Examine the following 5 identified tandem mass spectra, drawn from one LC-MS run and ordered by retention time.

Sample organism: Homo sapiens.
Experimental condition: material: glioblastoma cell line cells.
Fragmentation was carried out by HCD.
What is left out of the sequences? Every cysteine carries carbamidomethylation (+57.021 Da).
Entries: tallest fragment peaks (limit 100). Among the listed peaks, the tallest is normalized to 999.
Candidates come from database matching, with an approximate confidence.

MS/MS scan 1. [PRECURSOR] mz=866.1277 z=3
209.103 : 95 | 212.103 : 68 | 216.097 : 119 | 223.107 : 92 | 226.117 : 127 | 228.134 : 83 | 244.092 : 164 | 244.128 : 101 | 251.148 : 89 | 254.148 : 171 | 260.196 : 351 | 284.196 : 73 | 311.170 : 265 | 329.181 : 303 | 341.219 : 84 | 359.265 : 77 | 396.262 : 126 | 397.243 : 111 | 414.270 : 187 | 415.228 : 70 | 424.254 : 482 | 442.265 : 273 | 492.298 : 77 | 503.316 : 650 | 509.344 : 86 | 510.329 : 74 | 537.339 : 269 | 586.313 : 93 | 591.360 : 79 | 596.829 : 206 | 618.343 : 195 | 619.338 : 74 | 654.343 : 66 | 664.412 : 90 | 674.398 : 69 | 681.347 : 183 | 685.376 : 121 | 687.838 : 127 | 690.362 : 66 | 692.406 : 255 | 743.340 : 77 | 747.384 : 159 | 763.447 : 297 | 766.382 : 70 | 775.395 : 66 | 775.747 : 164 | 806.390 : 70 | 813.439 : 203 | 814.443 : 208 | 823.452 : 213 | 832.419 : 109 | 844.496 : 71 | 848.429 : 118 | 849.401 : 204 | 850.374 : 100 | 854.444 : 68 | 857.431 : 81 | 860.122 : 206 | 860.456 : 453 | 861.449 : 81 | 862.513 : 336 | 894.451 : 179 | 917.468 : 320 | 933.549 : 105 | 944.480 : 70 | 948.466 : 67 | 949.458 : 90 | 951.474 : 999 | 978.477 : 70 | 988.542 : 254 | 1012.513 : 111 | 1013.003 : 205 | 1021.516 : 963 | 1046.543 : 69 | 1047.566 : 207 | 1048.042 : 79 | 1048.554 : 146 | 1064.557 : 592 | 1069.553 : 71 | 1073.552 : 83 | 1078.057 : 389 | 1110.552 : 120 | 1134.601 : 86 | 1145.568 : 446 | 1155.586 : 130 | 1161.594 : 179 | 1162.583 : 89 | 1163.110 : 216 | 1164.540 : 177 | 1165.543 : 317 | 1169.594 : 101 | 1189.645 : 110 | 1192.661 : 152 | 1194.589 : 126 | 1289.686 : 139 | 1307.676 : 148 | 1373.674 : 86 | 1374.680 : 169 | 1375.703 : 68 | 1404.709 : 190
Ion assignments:
y2 +LK 260.196
y3 +V 359.265
y5 +GS 503.316
y6 +D 618.343
y7 +E 747.384
y8 +F 894.451
y9 +G 951.474
y10 +L 1064.557
y11 +K 1192.661
y11++ 596.829
y12 +D 1307.676
y12++ 654.343
y14++ +NQ 775.395
y15++ +N 832.419
y17++ +VA 917.468
y19++ +HA 1021.516
y20++ +I 1078.057
y21++ +L 1134.601
y22++ +G 1163.110
y22+++ 775.747
y23+++ +I 813.439
b4 329.181
b5 +L 442.265
b7 +IH 692.406
b8 +A 763.447
b9 +V 862.513
b10 +A 933.549
b13 +NNQ 1289.686
b14 +D 1404.709
b16++ +KL 823.452
y10-H2O 1046.543
y14-H2O++ 766.382
y18-NH3++ 944.480
y19-H2O++ 1012.513
y19-NH3++ 1013.003
y20-NH3++ 1069.553
b3-H2O 254.148
b4-H2O 311.170
b5-H2O 424.254
b6-H2O 537.339
b7-H2O 674.398
b9-H2O 844.496
b16-H2O++ 814.443
b22-H2O++ 1110.552
a5 414.270
a7 664.412
parent-H2O+++ 860.122
parent-NH3+++ 860.456
internal-HA 209.103
internal-QD-CO 216.097
internal-QD 244.092
internal-DK 244.128
internal-IH 251.148
internal-IGL 284.196
Potential peptides:
1) GTIGLIHAVANNQDKLGFEDGSVLK 99%
Molecular formula: C114H186N32O37
Precursor error: -1.7 ppm
Explained intensity: 69%
Bonds covered: 20 of 24
Residues the ladder does not order: G1-T2, N12-Q13, G21-S22, L24-K25

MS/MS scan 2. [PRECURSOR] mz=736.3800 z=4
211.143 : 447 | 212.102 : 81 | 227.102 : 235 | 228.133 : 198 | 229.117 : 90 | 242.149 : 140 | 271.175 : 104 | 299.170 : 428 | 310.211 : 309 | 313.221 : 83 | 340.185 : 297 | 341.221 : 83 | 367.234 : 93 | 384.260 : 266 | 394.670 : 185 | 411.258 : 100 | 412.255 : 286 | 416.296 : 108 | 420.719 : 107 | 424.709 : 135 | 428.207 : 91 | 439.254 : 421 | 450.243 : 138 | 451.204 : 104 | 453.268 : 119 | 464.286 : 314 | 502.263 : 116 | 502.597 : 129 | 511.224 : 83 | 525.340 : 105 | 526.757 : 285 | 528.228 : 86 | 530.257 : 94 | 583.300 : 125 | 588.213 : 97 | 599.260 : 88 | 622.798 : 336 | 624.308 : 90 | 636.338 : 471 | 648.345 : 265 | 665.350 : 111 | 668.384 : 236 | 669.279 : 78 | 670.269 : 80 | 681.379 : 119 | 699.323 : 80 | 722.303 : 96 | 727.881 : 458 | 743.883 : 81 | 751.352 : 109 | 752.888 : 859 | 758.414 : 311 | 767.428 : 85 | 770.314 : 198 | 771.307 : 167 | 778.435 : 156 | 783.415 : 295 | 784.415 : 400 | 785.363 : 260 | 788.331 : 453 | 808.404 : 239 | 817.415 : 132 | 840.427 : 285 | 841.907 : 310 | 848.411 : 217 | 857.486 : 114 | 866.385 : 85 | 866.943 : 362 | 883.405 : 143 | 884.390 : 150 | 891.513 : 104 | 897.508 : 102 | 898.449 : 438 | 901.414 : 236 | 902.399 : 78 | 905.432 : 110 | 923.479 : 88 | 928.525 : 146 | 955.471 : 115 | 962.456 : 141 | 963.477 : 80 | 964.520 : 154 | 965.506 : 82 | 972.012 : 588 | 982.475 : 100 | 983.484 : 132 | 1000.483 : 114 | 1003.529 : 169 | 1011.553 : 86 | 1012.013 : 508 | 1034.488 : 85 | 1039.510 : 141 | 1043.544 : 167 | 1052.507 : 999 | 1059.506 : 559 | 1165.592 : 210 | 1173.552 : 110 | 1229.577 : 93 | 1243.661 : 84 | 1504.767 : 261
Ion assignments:
y3 +LKR 416.296
y5 +HD 668.384
y6 +D 783.415
y7 +G 840.427
y7++ 420.719
y9 +PD 1052.507
y9++ 526.757
y10 +L 1165.592
y10++ 583.300
y13 +PEI 1504.767
y13++ 752.888
y13+++ 502.263
y14++ +E 817.415
y15++ +V 866.943
y16++ +I 923.479
y17++ +P 972.012
y17+++ 648.345
b7 788.331
b8 +I 901.414
b9 +V 1000.483
y9-H2O 1034.488
y13-H2O++ 743.883
y14-H2O++ 808.404
b5-H2O 599.260
b7-H2O 770.314
b7-NH3 771.307
b8-H2O 883.405
b8-NH3 884.390
b9-H2O 982.475
internal-IVP 310.211
internal-PEI 340.185
internal-GIVP 367.234
internal-PIVE 439.254
internal-PEIL 453.268
internal-PIVEPE 665.350
y13+++ 13C 502.597
Potential peptides:
1) SICQQNGIVPIVEPEILPDGDHDLKR 99%
Molecular formula: C127H208N36O42S
Precursor error: -2.0 ppm
Explained intensity: 44%
Bonds covered: 13 of 25
Residues the ladder does not order: S1-G7, P14-I16, P18-D19, H22-D23, L24-R26

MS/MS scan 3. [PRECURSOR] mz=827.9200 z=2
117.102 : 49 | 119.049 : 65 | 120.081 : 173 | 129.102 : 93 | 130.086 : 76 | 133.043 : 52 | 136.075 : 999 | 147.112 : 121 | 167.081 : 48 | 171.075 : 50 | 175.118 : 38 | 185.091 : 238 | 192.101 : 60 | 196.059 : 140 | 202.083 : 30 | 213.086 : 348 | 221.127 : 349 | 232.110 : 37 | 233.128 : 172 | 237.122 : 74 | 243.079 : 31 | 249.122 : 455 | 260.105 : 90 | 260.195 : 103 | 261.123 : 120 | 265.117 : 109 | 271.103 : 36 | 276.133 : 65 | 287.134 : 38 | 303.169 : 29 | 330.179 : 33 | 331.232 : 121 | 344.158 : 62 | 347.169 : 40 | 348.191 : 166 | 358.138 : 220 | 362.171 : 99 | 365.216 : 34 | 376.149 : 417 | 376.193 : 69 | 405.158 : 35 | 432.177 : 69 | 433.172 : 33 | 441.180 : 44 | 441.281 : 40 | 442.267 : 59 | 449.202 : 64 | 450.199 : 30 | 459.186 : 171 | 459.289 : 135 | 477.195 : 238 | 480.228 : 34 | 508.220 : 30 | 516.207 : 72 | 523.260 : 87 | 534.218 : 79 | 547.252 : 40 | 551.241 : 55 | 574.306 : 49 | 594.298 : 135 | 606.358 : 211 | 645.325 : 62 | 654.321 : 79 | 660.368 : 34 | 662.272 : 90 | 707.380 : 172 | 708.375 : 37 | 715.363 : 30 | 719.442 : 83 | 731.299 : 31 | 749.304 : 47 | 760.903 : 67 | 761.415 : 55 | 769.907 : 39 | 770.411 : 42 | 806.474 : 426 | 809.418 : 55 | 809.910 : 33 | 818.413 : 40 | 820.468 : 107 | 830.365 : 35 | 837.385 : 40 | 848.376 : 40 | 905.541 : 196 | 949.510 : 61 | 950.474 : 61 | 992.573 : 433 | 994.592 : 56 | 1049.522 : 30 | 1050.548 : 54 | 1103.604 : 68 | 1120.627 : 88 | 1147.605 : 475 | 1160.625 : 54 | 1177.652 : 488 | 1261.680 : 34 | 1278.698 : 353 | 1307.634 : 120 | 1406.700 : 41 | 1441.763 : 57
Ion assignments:
y1 +K 147.112
y2 +L 260.195
y3 +A 331.232
y4 +Q 459.289
y5 +F 606.358
y6 +L 719.442
y7 +S 806.474
y8 +V 905.541
y9 +S 992.573
y10 +Q 1120.627
y11 +G 1177.652
y12 +T 1278.698
y13 +Y 1441.763
y14++ +P 769.907
b2 +DP 213.086
b3 +Y 376.149
b4 +T 477.195
b5 +G 534.218
b6 +Q 662.272
b7 +S 749.304
b8 +V 848.376
y1-H2O 129.102
y1-NH3 130.086
y4-H2O 441.281
y4-NH3 442.267
y10-NH3 1103.604
y11-NH3 1160.625
y12-NH3 1261.680
y14-H2O++ 760.903
b3-H2O 358.138
b4-H2O 459.186
b5-H2O 516.207
b7-H2O 731.299
b8-H2O 830.365
a2 185.091
a4 449.202
parent-H2O++ 818.413
internal-PY-CO 233.128
internal-YT-CO 237.122
internal-PY 261.123
internal-YT 265.117
internal-FQ 276.133
internal-TGQ 287.134
internal-SLF-H2O 330.179
internal-PYT-H2O 344.158
internal-FQA 347.169
internal-SLF 348.191
internal-PYT 362.171
internal-YTGQ 450.199
internal-PYTGQ 547.252
Imm-F 120.081
Imm-Y 136.075
y14++ 13C 770.411
Potential peptides:
1) DPYTGQSVSLFQALK isolated at M+1 90%
Molecular formula: C75H116N18O24
Explained intensity: 67%
Bonds covered: 14 of 14
Residues the ladder does not order: none

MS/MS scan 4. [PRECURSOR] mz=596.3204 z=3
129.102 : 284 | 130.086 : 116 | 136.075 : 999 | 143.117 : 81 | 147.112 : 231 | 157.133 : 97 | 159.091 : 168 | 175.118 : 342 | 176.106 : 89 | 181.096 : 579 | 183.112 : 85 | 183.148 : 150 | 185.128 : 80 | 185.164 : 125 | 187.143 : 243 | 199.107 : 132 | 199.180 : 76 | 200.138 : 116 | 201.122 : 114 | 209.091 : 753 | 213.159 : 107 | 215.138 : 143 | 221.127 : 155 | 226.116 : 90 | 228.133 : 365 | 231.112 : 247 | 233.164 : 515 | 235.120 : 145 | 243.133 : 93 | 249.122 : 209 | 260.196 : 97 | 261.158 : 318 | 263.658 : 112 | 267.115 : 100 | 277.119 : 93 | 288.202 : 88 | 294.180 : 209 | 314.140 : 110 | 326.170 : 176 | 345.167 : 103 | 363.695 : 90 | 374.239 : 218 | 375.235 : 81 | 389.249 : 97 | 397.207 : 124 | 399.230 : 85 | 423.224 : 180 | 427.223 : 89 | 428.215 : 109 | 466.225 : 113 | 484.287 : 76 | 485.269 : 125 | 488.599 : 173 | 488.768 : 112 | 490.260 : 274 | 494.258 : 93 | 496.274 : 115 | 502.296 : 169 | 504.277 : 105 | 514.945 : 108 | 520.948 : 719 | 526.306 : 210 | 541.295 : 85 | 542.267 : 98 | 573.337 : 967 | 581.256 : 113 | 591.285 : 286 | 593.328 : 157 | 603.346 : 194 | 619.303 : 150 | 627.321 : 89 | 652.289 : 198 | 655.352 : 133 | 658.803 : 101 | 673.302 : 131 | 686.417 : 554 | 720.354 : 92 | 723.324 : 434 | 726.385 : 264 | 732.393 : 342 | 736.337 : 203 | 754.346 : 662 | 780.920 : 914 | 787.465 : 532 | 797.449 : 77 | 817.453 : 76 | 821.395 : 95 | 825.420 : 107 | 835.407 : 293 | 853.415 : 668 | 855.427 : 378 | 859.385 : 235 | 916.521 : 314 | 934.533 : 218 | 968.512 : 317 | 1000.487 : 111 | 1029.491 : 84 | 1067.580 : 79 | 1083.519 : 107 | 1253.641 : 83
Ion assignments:
y1 +R 175.118
y2 +L 288.202
y3 +T 389.249
y4 +H 526.306
y4++ 263.658
y5 +E 655.352
y6 +A 726.385
y6++ 363.695
y7 +E 855.427
y7++ 428.215
y8 +I 968.512
y9 +V 1067.580
y11 +DA 1253.641
y11++ 627.321
y13++ +PL 732.393
y13+++ 488.599
y14++ +P 780.920
y14+++ 520.948
b7 720.354
b2-H2O 209.091
a2 199.107
internal-PLD 326.170
internal-PLDA 397.207
internal-PPLD 423.224
internal-PPLDA 494.258
internal-PLDAV 496.274
internal-PPLDAV 593.328
Potential peptides:
1) EPPPLDAVIEAEHTLR 90%
Molecular formula: C79H127N21O26
Precursor error: +7.4 ppm
Explained intensity: 29%
Bonds covered: 12 of 15
Residues the ladder does not order: E1-P2, P4-L5, D6-A7
Further peaks fit a co-eluting peptide: HPQLDYVFTLAQNLK (3+), giving y1 147.112, b2 235.120, y2 260.196, y3 374.239, y4 502.296, y5 573.337, b5 591.285, y6 686.417, b6 754.346, y7 787.465, b7 853.415, y8 934.533, b8 1000.487

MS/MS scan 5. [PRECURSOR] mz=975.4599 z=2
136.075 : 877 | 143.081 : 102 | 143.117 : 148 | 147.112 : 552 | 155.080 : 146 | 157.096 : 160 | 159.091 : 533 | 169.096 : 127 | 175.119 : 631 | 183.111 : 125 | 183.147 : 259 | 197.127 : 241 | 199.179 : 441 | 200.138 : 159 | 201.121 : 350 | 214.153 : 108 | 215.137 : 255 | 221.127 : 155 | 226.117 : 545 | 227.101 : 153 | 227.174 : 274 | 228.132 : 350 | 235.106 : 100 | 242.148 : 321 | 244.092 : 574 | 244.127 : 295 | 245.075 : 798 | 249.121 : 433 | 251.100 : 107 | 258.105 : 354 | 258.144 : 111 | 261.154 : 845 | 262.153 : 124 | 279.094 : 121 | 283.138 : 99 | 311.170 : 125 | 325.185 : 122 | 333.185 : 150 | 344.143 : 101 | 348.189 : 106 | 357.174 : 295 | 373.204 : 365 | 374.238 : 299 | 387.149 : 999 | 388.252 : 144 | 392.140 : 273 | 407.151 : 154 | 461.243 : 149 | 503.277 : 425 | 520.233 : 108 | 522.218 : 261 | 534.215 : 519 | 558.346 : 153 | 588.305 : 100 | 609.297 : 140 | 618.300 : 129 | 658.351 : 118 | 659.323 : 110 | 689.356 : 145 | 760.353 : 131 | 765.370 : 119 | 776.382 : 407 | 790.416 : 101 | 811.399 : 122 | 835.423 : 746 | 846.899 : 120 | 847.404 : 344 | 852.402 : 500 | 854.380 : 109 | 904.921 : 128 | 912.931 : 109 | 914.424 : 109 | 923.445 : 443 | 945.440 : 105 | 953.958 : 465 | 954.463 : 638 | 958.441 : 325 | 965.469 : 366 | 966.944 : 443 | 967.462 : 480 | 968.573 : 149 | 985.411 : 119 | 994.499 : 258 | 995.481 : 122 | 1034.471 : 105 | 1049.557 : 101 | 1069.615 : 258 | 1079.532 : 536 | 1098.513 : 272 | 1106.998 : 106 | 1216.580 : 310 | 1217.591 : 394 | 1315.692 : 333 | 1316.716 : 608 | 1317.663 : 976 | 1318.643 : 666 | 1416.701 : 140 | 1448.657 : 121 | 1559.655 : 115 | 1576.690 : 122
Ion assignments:
y1 +K 147.112
y2 +N 261.154
y3 +I 374.238
y4 +E 503.277
y5 +D 618.300
y6 +F 765.370
y7 +S 852.402
y8 +L 965.469
y9 +N 1079.532
y10 +H 1216.580
y11++ +T 659.323
y12 +V 1416.701
y14++ +EF 846.899
b1 +[Carbamyl]-V 143.081
b2 +D 258.105
b3 +E 387.149
b4 +F 534.215
b8 985.411
b9 +L 1098.513
b13 1576.690
y2-NH3 244.127
b13-NH3 1559.655
parent-NH3++ 966.944
internal-FVT 348.189
internal-EIN 357.174
internal-DEF 392.140
y10 13C 1217.591
Potential peptides:
1) [Carbamyl]-VDEFVTHNLSFDEINK 99%
Molecular formula: C86H128N22O30
Precursor error: -5.9 ppm
Explained intensity: 31%
Bonds covered: 15 of 15
Residues the ladder does not order: none